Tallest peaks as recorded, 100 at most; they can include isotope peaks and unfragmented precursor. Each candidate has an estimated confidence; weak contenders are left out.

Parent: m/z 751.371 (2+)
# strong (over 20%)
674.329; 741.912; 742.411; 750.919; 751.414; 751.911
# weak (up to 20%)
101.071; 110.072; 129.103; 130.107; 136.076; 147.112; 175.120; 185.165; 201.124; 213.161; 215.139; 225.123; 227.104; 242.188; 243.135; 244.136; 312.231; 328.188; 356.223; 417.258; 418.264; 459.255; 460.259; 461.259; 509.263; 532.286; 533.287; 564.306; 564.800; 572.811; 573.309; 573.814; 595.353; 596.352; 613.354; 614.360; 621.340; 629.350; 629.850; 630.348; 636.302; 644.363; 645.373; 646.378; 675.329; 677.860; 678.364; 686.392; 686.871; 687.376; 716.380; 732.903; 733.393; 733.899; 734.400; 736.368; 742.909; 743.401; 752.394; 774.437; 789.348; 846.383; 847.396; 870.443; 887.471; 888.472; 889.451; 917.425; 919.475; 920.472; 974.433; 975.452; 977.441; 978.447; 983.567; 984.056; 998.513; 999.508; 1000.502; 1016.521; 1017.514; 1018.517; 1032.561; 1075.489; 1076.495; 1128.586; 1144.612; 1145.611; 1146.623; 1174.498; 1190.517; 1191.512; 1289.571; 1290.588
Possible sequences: no reliable match
Measured neutral mass: 1500.727 Da

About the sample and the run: Organism: Desulfofundulus sp. TPOSR. Experimental condition: strain: TPOSR (DSM 110707); genome: GCF_011393055.1; material: cells; treatment: lactate (20 mM) as electron donor; time: mid-exponential phase. Proteins were subjected to digestion with trypsin. Instrument: Orbitrap Exploris 480, HCD.